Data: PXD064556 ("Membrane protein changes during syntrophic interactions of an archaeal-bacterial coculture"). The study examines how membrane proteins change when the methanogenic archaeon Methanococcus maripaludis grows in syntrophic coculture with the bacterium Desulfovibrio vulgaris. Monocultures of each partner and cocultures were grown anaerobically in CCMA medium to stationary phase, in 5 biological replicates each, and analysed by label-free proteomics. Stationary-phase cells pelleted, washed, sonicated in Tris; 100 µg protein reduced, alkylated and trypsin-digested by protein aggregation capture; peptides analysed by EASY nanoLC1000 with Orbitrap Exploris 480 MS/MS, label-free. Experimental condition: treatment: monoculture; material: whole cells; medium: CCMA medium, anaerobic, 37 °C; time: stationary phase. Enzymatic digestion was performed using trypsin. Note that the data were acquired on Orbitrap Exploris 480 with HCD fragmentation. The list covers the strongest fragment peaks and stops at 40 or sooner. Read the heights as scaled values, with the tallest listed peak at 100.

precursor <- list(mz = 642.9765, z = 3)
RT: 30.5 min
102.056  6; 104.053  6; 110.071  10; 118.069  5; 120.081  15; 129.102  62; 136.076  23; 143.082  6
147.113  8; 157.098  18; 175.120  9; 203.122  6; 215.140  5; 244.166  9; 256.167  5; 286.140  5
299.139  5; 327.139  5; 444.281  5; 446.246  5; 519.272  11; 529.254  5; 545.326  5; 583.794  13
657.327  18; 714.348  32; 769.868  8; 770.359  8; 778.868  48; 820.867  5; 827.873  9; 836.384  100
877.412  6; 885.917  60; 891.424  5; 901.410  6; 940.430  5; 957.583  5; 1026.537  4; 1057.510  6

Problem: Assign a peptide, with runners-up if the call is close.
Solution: GVVDENFENAYAMVGRR (0.99)

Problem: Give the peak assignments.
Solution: 175.120 -> y1; 519.272 -> y9++; 583.794 -> y10++; 657.327 -> y11++; 714.348 -> y12++; 778.868 -> y13++; 836.384 -> y14++; 885.917 -> y15++; 157.098 -> b2; 256.167 -> b3; 769.868 -> y13-H2O++; 770.359 -> y13-NH3++; 827.873 -> y14-NH3++; 877.412 -> y15-NH3++; 129.102 -> a2; 102.056 -> imm E; 104.053 -> imm M; 120.081 -> imm F; 136.076 -> imm Y

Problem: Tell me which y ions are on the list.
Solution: y1, y9, y10, y11, y12, y13, y14 and y15.

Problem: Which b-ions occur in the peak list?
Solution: b2 and b3.

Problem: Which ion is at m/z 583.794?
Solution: The peak at m/z 583.794 is y10++: the last 10 residues (ENAYAMVGRR), charge 2+.